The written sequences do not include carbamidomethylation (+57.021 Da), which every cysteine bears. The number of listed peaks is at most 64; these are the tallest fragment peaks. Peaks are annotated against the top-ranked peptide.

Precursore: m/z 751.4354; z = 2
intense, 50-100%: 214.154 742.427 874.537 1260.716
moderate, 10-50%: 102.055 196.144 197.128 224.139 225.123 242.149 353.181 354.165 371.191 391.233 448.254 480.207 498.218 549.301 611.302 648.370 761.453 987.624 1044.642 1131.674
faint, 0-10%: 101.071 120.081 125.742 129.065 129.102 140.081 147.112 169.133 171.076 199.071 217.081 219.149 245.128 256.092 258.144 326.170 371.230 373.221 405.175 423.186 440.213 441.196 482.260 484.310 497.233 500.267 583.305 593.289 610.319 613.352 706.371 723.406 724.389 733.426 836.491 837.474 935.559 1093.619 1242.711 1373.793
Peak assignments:
mz,ion
147.112,y1 +K
391.233,y3 +PF
448.254,y4 +G
549.301,y5 +T
648.370,y6 +V
761.453,y7 +L
874.537,y8 +L
987.624,y9 +L
1044.642,y10 +G
1131.674,y11 +S
1260.716,y12 +E
1373.793,y13 +L
242.149,b2 +QL
371.191,b3 +E
129.102,y1-H2O
373.221,y3-H2O
1242.711,y12-H2O
224.139,b2-H2O
225.123,b2-NH3
353.181,b3-H2O
354.165,b3-NH3
440.213,b4-H2O
441.196,b4-NH3
497.233,b5-H2O
498.218,b5-NH3
610.319,b6-H2O
611.302,b6-NH3
723.406,b7-H2O
724.389,b7-NH3
836.491,b8-H2O
837.474,b8-NH3
935.559,b9-H2O
1093.619,b11-H2O
101.071,a1
214.154,a2
742.427,precursor-H2O(2+)
199.071,internal ES-H2O
217.081,internal ES
245.128,internal PF
258.144,internal SGL
371.230,internal SGLL
102.055,Imm-E
120.081,Imm-F
Candidates:
- QLESGLLLVTGPFK (prob. 99%)
Mods: none | Error: +0.7 ppm | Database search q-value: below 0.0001 | Order not fixed by the main ion series: P12-F13

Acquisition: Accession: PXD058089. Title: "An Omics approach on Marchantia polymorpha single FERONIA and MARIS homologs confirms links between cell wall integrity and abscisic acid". This one is from Marchantia polymorpha. The proteins had been digested by trypsin. Spectra were acquired by HCD fragmentation; the instrument was Q Exactive Plus.